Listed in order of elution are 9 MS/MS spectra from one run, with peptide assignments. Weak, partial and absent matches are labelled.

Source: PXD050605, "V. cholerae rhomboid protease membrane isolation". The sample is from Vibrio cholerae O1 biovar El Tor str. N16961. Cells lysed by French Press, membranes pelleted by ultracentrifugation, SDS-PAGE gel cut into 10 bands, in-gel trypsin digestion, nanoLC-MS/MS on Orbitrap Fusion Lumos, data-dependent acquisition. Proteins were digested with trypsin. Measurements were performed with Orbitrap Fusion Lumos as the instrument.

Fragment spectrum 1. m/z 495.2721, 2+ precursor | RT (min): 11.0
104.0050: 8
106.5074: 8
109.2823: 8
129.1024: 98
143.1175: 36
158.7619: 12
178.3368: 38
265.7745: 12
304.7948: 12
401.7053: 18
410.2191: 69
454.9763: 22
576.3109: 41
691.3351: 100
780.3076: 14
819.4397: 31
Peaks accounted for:
- y5+, 576.3109
- y6+ +D, 691.3351
- y7+ +K, 819.4397
- y7++, 410.2191
- y7-NH3++, 401.7053
- a2+, 143.1175
ID: GLKDTTAQR
Assignment confidence: probable, 90%
PTMs: none; Chemical formula: C40H72N14O15; Protein match: Pyruvate dehydrogenase E1 component (VC_2414, Q9KPF4); Location: 214-222; Protein's organism: Vibrio cholerae; Residues whose order the peaks leave open: G1-L2, T5-R9

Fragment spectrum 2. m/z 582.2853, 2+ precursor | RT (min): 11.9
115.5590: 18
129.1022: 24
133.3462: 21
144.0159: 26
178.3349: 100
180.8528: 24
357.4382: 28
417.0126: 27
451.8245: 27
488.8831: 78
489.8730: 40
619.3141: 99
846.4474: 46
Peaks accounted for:
- y5+, 619.3141
- y7+ +NI, 846.4474
ID: STENITQTNR
Assignment confidence: possible, 60%

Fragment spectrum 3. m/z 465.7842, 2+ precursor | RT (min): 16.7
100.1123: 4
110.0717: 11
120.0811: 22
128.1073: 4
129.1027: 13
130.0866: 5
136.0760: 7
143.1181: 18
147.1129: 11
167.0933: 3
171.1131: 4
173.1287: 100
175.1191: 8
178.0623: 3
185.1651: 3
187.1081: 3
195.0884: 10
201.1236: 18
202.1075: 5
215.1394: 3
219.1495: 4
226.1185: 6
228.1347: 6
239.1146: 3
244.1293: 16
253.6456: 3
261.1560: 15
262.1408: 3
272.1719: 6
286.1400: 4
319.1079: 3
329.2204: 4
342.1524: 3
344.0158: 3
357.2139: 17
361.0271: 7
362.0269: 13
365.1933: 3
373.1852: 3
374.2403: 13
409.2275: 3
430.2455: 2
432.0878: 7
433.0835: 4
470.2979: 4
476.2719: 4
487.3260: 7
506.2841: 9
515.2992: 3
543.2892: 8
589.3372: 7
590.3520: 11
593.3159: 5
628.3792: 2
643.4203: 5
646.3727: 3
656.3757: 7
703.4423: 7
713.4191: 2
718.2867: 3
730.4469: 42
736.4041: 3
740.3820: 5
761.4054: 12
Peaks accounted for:
- y1+ +K, 147.1129
- y2+ +N, 261.1560
- y3+ +I, 374.2403
- y4+ +I, 487.3260
- y6+ +GV, 643.4203
- y7+ +S, 730.4469
- b2+ +SI, 201.1236
- y1-H2O+, 129.1027
- y1-NH3+, 130.0866
- y2-NH3+, 244.1293
- y3-NH3+, 357.2139
- y4-NH3+, 470.2979
- y7-NH3+, 713.4191
- a2+, 173.1287
- int. IN, 228.1347
ID: SISGVIINK
Assignment confidence: confident, 99%
PTMs: none; Chemical formula: C41H75N11O13; Protein match: Phosphate acetyltransferase (pta, Q9KT08); Location: 165-173; Protein's organism: Vibrio cholerae; Residues whose order the peaks leave open: S1-I2, G4-V5

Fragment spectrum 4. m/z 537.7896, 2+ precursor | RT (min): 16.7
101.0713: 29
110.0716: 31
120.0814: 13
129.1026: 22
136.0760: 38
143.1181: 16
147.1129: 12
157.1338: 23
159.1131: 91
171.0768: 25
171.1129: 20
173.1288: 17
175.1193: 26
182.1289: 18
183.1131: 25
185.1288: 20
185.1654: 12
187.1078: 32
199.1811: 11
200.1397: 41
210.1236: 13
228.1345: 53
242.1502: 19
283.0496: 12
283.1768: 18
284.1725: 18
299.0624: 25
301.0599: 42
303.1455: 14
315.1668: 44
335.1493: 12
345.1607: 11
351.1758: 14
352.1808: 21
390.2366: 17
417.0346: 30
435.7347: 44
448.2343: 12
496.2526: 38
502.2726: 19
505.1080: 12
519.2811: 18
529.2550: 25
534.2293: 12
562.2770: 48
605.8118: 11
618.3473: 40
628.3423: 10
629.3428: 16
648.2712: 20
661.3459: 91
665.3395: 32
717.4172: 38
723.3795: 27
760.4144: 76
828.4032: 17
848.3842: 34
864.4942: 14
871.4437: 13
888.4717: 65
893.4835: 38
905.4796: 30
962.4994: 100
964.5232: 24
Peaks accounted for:
- y1+ +R, 175.1193
- y2+ +C(cam), 335.1493
- y3+ +L, 448.2343
- y4+ +N, 562.2770
- y5+ +V, 661.3459
- y6+ +V, 760.4144
- y7+ +Q, 888.4717
- b2+ +SV, 187.1078
- b3+ +Q, 315.1668
- y7-NH3+, 871.4437
- a2+, 159.1131
- immonium Q, 101.0713
ID: SVQVVNLC(cam)R
Assignment confidence: confident, 99%
PTMs: carbamidomethylation on C8; Chemical formula: C44H79N15O14S; Protein match: Ribosomal protein S6 modification protein-related protein (VC_2333, Q9KPN3); Location: 40-48; Protein's organism: Vibrio cholerae; Residues whose order the peaks leave open: S1-V2

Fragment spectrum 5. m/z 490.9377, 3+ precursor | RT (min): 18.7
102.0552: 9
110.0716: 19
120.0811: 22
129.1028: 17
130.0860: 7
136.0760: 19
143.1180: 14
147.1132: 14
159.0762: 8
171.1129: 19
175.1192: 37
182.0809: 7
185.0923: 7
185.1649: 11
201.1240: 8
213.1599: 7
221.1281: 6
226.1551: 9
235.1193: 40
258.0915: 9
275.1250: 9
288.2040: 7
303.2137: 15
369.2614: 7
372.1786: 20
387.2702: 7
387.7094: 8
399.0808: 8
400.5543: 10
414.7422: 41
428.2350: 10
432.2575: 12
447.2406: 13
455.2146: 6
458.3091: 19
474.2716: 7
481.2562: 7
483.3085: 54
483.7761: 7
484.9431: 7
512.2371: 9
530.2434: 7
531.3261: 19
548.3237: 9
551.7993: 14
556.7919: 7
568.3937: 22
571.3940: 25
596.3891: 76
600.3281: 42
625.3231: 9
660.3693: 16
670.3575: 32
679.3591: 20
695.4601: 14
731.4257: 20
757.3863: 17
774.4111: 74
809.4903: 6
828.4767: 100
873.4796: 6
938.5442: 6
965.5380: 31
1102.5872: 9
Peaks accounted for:
- y1+ +R, 175.1192
- y2+ +L, 288.2040
- y3+ +V, 387.2702
- y4+ +A, 458.3091
- y5+ +L, 571.3940
- y6+ +C(cam), 731.4257
- y7+ +P, 828.4767
- y7++, 414.7422
- y8+ +H, 965.5380
- y9+ +H, 1102.5872
- y9++, 551.7993
- y10++ +P, 600.3281
- y10+++, 400.5543
- y12++ +GT, 679.3591
- b2+ +LG, 171.1129
- y12-H2O++, 670.3575
- b6-H2O+, 625.3231
- a2+, 143.1180
- int. GT, 159.0762
- int. VL-CO, 185.1649
- int. VL, 213.1599
- int. PH, 235.1193
- int. PC(cam), 258.0915
- int. HH, 275.1250
- int. PHH, 372.1786
- immonium H, 110.0716
ID: LGTPHHPC(cam)LAVLR
Assignment confidence: confident, 99%
PTMs: carbamidomethylation on C8; Chemical formula: C65H107N21O16S; Protein match: HD-GYP domain-containing protein (VC_2340, Q9KPM7); Location: 270-282; Protein's organism: Vibrio cholerae; Residues whose order the peaks leave open: none
Likely co-fragmented peptide: RVINLVNEVEKR, 3+, precursor 490.29. Ions: y2+ 303.2137, b3+ 369.2614, y3+ 432.2575, y4+ 531.3261, b5+ 596.3891, y5+ 660.3693, b6+ 695.4601, y6+ 774.4111, y7+ 873.4796, b8+ 938.5442

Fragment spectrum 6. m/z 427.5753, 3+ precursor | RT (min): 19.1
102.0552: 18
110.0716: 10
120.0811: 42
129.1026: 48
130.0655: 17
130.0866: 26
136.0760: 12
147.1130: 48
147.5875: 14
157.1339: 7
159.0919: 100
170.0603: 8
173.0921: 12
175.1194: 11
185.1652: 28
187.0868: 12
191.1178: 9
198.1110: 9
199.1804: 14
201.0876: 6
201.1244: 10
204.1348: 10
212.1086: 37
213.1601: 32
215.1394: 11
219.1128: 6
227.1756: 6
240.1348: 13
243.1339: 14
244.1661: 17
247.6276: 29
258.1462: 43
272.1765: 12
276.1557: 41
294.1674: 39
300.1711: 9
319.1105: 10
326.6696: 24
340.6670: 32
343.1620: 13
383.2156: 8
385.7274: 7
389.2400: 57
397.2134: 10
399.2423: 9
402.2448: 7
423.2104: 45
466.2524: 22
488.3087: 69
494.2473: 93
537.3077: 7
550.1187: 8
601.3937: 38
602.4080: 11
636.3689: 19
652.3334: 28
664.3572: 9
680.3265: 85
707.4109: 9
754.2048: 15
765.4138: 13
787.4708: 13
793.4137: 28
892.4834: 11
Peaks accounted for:
- y1+ +K, 147.1130
- y2+ +E, 276.1557
- y3+ +L, 389.2400
- y4+ +V, 488.3087
- y5+ +I, 601.3937
- y6+ +W, 787.4708
- b2+ +RH, 294.1674
- b2++, 147.5875
- b3+ +E, 423.2104
- b3++, 212.1086
- b4+ +A, 494.2473
- b4++, 247.6276
- b5+ +W, 680.3265
- b5++, 340.6670
- b6+ +I, 793.4137
- b6++, 397.2134
- b7+ +V, 892.4834
- y1-H2O+, 129.1026
- y1-NH3+, 130.0866
- y2-H2O+, 258.1462
- y6-NH3++, 385.7274
- a4+, 466.2524
- a5+, 652.3334
- a6+, 765.4138
- int. EA-CO, 173.0921
- int. IV-CO, 185.1652
- int. EA, 201.0876
- int. IV, 213.1601
- int. LE-CO, 215.1394
- int. LE, 243.1339
- int. WI-CO, 272.1765
- int. WI, 300.1711
- int. WIV, 399.2423
- immonium E, 102.0552
- immonium H, 110.0716
- immonium W, 159.0919
ID: RHEAWIVLEK
Assignment confidence: confident, 99%
PTMs: none; Chemical formula: C59H93N17O15; Protein match: 30S ribosomal protein S1 (VC_1915, Q9KQT3); Location: 91-100; Protein's organism: Vibrio cholerae; Residues whose order the peaks leave open: R1-H2

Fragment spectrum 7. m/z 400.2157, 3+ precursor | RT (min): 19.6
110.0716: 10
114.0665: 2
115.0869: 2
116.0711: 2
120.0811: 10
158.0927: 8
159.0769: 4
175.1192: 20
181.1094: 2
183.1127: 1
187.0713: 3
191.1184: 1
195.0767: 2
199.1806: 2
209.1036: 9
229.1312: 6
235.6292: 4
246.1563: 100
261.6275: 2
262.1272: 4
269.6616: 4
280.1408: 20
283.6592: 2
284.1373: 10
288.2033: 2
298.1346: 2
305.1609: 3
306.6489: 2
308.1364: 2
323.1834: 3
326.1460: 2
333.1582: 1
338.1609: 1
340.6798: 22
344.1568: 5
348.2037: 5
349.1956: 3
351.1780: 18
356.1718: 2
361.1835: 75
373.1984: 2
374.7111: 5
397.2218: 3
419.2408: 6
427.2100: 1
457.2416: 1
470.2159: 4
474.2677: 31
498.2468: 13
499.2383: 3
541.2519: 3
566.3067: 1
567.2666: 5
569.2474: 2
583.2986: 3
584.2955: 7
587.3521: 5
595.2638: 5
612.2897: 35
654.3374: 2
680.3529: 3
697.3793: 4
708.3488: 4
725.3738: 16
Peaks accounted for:
- y1+ +R, 175.1192
- y2+ +A, 246.1563
- y3+ +D, 361.1835
- y4+ +L, 474.2677
- y5+ +L, 587.3521
- b3+ +AAH, 280.1408
- b4+ +A, 351.1780
- b5+ +F, 498.2468
- b6+ +N, 612.2897
- b6++, 306.6489
- b7+ +L, 725.3738
- y1-NH3+, 158.0927
- y2-NH3+, 229.1312
- y3-NH3+, 344.1568
- y4-NH3+, 457.2416
- b3-H2O+, 262.1272
- b6-NH3+, 595.2638
- b6-NH3++, 298.1346
- b7-NH3+, 708.3488
- a2+, 115.0869
- a4+, 323.1834
- a6+, 584.2955
- a7+, 697.3793
- int. DA-CO, 159.0769
- int. AH-CO, 181.1094
- int. DA, 187.0713
- int. AH, 209.1036
- int. AFN, 333.1582
- int. HAF, 356.1718
- int. AHAF, 427.2100
- int. HAFN, 470.2159
- immonium H, 110.0716
- immonium F, 120.0811
ID: AAHAFNLLDAR
Assignment confidence: confident, 99%
PTMs: none; Chemical formula: C53H83N17O15; Protein match: Glycine--tRNA ligase alpha subunit (glyQ, Q9KVW7); Location: 251-261; Protein's organism: Vibrio cholerae; Residues whose order the peaks leave open: A1-H3

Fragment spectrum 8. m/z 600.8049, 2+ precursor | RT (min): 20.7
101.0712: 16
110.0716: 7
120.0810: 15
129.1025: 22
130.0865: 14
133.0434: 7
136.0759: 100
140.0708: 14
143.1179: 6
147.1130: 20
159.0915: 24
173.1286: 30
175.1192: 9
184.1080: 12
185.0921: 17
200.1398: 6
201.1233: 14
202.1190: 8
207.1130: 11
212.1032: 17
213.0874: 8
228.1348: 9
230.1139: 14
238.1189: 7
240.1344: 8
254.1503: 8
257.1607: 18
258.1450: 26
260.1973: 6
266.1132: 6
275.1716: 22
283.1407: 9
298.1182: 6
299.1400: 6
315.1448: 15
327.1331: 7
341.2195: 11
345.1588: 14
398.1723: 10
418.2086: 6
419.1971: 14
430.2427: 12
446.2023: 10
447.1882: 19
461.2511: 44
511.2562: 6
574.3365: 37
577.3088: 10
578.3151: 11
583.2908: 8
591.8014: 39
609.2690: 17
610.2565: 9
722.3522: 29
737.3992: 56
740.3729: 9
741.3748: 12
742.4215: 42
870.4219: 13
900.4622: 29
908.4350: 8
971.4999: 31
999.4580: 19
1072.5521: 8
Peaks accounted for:
- y1+ +K, 147.1130
- y2+ +Q, 275.1716
- y3+ +W, 461.2511
- y4+ +L, 574.3365
- y5+ +Y, 737.3992
- y6+ +Y, 900.4622
- y7+ +A, 971.4999
- y8+ +T, 1072.5521
- b2+ +QT, 230.1139
- y1-H2O+, 129.1025
- y1-NH3+, 130.0865
- y2-H2O+, 257.1607
- y2-NH3+, 258.1450
- b2-H2O+, 212.1032
- b2-NH3+, 213.0874
- b3-H2O+, 283.1407
- b4-H2O+, 446.2023
- b4-NH3+, 447.1882
- b5-H2O+, 609.2690
- b5-NH3+, 610.2565
- b6-H2O+, 722.3522
- b7-H2O+, 908.4350
- a1+, 101.0712
- a2+, 202.1190
- prec-H2O++, 591.8014
- int. YY-CO, 299.1400
- int. WQ, 315.1448
- int. YY, 327.1331
- int. AYY, 398.1723
- int. AYYL, 511.2562
- immonium Y, 136.0759
- immonium W, 159.0915
ID: QTAYYLWQK
Assignment confidence: confident, 99%
PTMs: none; Chemical formula: C58H81N13O15; Protein match: tRNA sulfurtransferase (thiI, Q9KTK8); Location: 222-230; Protein's organism: Vibrio cholerae; Residues whose order the peaks leave open: none

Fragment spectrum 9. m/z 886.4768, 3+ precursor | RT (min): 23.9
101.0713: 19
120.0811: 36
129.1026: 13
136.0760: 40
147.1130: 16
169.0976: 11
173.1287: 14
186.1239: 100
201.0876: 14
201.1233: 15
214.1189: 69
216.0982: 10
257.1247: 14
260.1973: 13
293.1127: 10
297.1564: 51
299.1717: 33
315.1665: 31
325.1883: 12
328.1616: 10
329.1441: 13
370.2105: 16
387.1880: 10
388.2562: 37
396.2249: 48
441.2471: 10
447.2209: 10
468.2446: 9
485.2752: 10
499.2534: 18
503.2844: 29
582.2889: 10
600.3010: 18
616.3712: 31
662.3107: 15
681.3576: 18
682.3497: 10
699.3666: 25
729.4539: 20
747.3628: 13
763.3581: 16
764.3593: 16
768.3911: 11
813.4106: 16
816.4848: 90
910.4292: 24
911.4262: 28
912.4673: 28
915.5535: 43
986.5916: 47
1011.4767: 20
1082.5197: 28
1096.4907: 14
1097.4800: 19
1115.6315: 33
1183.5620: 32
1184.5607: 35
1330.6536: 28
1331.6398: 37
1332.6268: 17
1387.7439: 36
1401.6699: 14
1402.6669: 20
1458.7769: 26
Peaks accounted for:
- y1+ +K, 147.1130
- y2+ +L, 260.1973
- y4+ +GA, 388.2562
- y5+ +D, 503.2844
- y6+ +L, 616.3712
- y7+ +I, 729.4539
- y8+ +S, 816.4848
- y9+ +V, 915.5535
- y10+ +A, 986.5916
- y11+ +E, 1115.6315
- y14+ +GSQ, 1387.7439
- y15+ +A, 1458.7769
- b2+ +NV, 214.1189
- b3+ +T, 315.1665
- b5+ +VA, 485.2752
- b6+ +D, 600.3010
- b7+ +V, 699.3666
- b8+ +N, 813.4106
- y1-H2O+, 129.1026
- b3-H2O+, 297.1564
- b4-H2O+, 396.2249
- b5-NH3+, 468.2446
- b6-H2O+, 582.2889
- b7-H2O+, 681.3576
- a2+, 186.1239
- int. VT-CO, 173.1287
- int. EA, 201.0876
- int. VT, 201.1233
- int. SQ, 216.0982
- int. DVN, 329.1441
- int. TVAD, 387.1880
- immonium Q, 101.0713
ID: NVTVADVNVSTVAGSQEAVSILDGALK
Assignment confidence: probable, 90%
PTMs: none; Chemical formula: C113H193N31O42; Protein match: Flagellin B (flaB, P0C6C4); Location: 272-298; Protein's organism: Vibrio cholerae; Residues whose order the peaks leave open: N1-V2, V4-A5, V9-V12, G14-Q16, G24-A25
Likely co-fragmented peptide: LGQAAFTATYNNAETAK, 2+, precursor 885.94. Ions: b3+ 299.1717, b4+ 370.2105, b5+ 441.2471, y7+ 747.3628, y8+ 910.4292, y9+ 1011.4767, y10+ 1082.5197, y11+ 1183.5620, y13+ 1401.6699